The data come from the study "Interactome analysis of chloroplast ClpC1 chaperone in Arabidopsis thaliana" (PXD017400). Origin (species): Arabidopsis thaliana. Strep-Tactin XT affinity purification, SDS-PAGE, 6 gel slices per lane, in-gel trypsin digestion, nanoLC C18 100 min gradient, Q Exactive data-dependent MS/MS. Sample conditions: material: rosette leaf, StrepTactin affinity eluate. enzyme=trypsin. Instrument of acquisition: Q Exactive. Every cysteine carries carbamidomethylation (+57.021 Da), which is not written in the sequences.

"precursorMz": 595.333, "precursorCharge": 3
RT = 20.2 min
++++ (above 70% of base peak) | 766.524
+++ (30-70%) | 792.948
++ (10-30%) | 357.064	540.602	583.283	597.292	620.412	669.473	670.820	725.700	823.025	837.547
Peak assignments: y6 at 669.473, y7 +P at 766.524, y8 +A at 837.547, y15++ at 792.948, internal PPVKVV at 620.412
Best match: AQVTTDTTEAPPVKVVK - probable
Monoisotopic mass: 1782.9727 Da
Share of listed intensity explained: 62%
Backbone bonds with an ion: 4 of 16
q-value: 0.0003